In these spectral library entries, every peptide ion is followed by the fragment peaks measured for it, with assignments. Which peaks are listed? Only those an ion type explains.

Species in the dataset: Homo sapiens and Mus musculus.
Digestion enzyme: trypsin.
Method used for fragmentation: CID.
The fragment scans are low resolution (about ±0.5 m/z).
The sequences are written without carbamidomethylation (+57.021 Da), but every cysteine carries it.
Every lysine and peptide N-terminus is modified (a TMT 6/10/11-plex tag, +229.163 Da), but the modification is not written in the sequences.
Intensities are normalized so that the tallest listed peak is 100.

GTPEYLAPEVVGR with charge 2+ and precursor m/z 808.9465
287.2	14	b1
360.2	25	a2
388.1	35	b2
430.1	32	y4
614.3	36	b4
615.0	13	y11^2
656.3	26	y6
657.2	14	y6 isotope
727.2	28	y7
728.2	14	y7 isotope
749.3	12	a5
777.2	39	b5
778.1	12	b5 isotope
800.1	100	precursor-H2O^2
840.5	15	y8
862.3	10	a6
890.3	31	b6
961.3	64	b7
962.4	35	b7 isotope
1003.4	48	y9
1004.3	31	y9 isotope
1187.3	36	b9
1229.4	92	y11
1230.4	72	y11 isotope
1286.4	14	b10
1287.3	8	b10 isotope
1330.6	9	y12
1385.5	7	b11
1442.4	11	b12
1443.4	6	b12 isotope
Chance of being right: 99%

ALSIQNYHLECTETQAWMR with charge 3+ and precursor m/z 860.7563
635.6	60	b9^2
700.1	58	b10^2
780.1	47	b11^2
781.5	53	y12^2
792.4	47	y6
793.2	27	y6 isotope
830.5	81	b12^2
838.4	41	b6-H2O
983.7	38	y15^2
1009.7	64	b15^2
1019.5	100	b7
1022.1	56	y8
1045.2	38	b16^2
1137.9	37	b17^2
1182.2	60	y9
1183.3	37	y9 isotope
Chance of being right: 99%

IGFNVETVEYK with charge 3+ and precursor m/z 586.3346
376.0	48	y1
377.1	9	y1 isotope
434.8	3	y5^2
495.8	15	b7^2
536.2	100	b8-H2O^2
539.4	56	y2
545.1	26	b8^2
580.3	39	precursor-H2O^3
601.1	11	b9-H2O^2
609.9	77	b9^2
668.3	56	y3
669.4	10	y3 isotope
691.4	48	b10^2
760.4	5	b5
889.4	8	b6
990.5	3	b7
1089.5	5	b8
Chance of being right: 99%